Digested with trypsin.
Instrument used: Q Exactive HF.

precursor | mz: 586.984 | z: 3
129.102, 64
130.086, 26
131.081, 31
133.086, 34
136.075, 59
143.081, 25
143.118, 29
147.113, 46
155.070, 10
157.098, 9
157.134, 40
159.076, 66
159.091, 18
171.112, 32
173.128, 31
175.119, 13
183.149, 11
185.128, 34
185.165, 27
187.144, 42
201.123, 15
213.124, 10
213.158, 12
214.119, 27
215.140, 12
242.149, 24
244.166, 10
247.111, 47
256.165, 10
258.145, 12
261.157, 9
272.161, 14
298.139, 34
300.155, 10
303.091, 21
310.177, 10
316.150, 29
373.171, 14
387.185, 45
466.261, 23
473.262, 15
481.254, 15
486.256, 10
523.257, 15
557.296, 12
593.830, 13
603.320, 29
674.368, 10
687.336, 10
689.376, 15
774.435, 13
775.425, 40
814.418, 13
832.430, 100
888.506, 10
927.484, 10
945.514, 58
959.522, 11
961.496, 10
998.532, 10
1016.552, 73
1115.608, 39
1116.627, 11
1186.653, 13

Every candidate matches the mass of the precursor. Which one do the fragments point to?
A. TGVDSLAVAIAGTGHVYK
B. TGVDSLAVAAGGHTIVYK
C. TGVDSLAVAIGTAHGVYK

Candidate C. b and y ion matches: 14 for A, 12 for B and 16 for C.

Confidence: 0.99
Assigned peaks: [(147.11, "y1"), (310.18, "y2"), (466.26, "y4"), (603.32, "y5"), (674.37, "y6"), (832.43, "y8"), (945.51, "y9"), (473.26, "y9^2+"), (1016.55, "y10"), (1115.61, "y11"), (1186.65, "y12"), (593.83, "y12^2+"), (159.08, "b2"), (258.15, "b3"), (373.17, "b4"), (814.42, "b9"), (129.10, "y1-H2O"), (130.09, "y1-NH3"), (998.53, "y10-H2O"), (131.08, "a2"), (143.12, "internal AV-CO"), (157.10, "internal GV"), (157.13, "internal LA-CO"), (171.11, "internal AV"), (173.13, "internal SL-CO"), (185.13, "internal LA"), (201.12, "internal SL"), (242.15, "internal AVA"), (272.16, "internal SLA"), (298.14, "internal DSL-H2O"), (316.15, "internal DSL"), (387.19, "internal DSLA"), (136.08, "immonium Y")]